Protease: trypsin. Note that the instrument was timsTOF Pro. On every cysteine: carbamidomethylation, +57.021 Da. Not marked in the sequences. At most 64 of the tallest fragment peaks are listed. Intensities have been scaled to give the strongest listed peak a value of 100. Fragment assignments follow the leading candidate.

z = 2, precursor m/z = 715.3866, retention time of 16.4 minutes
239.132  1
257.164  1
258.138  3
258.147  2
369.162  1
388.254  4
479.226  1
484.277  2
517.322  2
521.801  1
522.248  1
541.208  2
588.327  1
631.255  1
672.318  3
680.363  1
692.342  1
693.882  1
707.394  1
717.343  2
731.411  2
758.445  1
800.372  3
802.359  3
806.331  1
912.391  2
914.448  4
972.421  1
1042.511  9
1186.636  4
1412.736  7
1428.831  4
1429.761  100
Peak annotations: 258.147: y2-NH3 | 388.254: y3 | 672.318: b6 | 758.445: y6 | 914.448: b8 | 1042.511: b9 | 1186.636: y10 | 1429.761: p
Assignment: KDAEDLELQIQK, 90%
Modified residues: none; Chemical formula: C61H104N16O23; Explained intensity: 73%; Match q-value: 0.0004; Measured neutral mass: 1428.759 Da; Residues whose order the peaks leave open: K1-D2, A3-L6, E7-L8, I10-K12